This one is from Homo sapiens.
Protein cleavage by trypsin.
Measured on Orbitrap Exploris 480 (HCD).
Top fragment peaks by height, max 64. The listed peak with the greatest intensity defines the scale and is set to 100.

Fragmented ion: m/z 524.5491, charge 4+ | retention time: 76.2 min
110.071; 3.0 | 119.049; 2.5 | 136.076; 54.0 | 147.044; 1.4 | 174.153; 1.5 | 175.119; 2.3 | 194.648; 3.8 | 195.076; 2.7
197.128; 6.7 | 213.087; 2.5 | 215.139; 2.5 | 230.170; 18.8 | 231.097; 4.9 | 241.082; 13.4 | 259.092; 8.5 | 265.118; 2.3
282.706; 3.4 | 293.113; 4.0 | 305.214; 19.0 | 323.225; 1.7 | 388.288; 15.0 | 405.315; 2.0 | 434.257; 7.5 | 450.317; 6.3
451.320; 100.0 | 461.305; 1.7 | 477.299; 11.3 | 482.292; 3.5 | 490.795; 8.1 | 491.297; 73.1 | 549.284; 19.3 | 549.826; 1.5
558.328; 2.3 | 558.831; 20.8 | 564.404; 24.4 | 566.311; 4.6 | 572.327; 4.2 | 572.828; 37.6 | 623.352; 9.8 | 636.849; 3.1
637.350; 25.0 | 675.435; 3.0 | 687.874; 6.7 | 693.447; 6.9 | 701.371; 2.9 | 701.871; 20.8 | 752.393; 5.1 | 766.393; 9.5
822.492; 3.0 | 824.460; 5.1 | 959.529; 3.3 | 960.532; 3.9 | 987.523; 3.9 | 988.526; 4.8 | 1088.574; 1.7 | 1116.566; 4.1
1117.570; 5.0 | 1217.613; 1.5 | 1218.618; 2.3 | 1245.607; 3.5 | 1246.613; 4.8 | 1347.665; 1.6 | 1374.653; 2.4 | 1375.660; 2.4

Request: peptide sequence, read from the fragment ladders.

The precursor at m/z 524.5491, charge 4+, has a neutral mass of 2094.167 Da.

Reading from the C-terminal end, the y series starts at water plus a proton (19.018):
y1 451.320: +432.302 = K(+304.21)
y2 564.404: +113.084 = L/I
y3 693.447: +129.043 = E
y4 822.492: +129.045 = E
The whole peptide (MH+) lies 1272.68 above the last y ion, matching a gap, left open

The b ladder begins at 1.007 (a proton) and is read from the N-terminus:
b1 434.257: +433.250 = E with the terminal +304.21
b2 549.284: +115.027 = D

Joining the ladders at b 549.284 and y 822.492: 724.41 = a gap, left open

Reading, N- to C-terminus: (+304.21)-ED{724.41}EELK(+304.21) (unresolved stretches are given as masses). Read L as L or I.

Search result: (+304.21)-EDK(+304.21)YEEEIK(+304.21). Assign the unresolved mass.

Gap 724.41 -> K(+304.21)YE (724.408)
The whole peptide comes to 2094.167 Da, against 2094.167 measured.

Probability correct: 0.99
Fragment assignments: 451.320 is y1 | 564.404 is y2 | 282.706 is y2^2+ | 693.447 is y3 | 822.492 is y4 | 434.257 is b1 | 549.284 is b2 | 491.297 is b3^2+ | 572.828 is b4^2+ | 637.350 is b5^2+ | 701.871 is b6^2+ | 766.393 is b7^2+ | 675.435 is y3-H2O | 482.292 is b3-H2O^2+ | 231.097 is internal-EE-CO | 241.082 is internal-EE-H2O | 259.092 is internal-EE | 265.118 is internal-YE-CO | 293.113 is internal-YE | 136.076 is imm. Y | 305.214 is whole tag